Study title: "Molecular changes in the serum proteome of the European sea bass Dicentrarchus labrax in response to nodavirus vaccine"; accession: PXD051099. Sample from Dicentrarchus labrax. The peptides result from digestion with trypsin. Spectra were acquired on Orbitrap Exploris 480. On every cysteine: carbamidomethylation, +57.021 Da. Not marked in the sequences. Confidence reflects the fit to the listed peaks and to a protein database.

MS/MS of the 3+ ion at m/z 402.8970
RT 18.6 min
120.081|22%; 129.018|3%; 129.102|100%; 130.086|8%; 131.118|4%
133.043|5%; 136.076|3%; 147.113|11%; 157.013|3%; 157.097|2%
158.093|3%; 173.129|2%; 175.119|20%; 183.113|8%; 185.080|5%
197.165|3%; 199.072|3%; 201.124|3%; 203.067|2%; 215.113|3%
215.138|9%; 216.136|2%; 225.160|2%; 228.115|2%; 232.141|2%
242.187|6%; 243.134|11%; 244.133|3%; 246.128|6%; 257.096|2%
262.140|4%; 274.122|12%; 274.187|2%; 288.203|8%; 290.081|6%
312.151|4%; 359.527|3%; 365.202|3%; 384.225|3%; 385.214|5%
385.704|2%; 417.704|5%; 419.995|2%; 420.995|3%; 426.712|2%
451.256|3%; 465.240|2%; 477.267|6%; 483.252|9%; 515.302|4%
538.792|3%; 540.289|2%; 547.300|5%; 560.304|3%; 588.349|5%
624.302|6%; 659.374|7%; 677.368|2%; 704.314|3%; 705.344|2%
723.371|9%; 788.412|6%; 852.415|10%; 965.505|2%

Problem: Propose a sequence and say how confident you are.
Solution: LKIEVM[Oxidation]SKDK (confidence 0.99)

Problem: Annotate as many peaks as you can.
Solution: 129.102 = y1-18, 147.113 = y1, 852.415 = y7, 723.371 = y6, 483.252 = y8^2, 130.086 = y1-17, 659.374 = y6-64, 477.267 = y4, 242.187 = b2, 788.412 = y7-64, 624.302 = y5, 417.704 = y7-18^2, 547.300 = y9^2, 515.302 = y9-64^2, 262.140 = y2, 451.256 = y8-64^2, 560.304 = y5-64, 365.202 = y9^3, 538.792 = y9-17^2, 426.712 = y7^2, 965.505 = y8, 225.160 = b2-17